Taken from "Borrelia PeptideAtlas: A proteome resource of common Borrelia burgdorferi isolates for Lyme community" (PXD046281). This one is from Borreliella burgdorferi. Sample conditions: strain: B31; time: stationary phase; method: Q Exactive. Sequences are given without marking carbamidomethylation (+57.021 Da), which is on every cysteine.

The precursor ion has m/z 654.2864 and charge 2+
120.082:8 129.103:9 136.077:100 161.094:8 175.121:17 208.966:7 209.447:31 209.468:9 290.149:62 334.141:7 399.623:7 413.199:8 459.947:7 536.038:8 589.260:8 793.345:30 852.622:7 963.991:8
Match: unassigned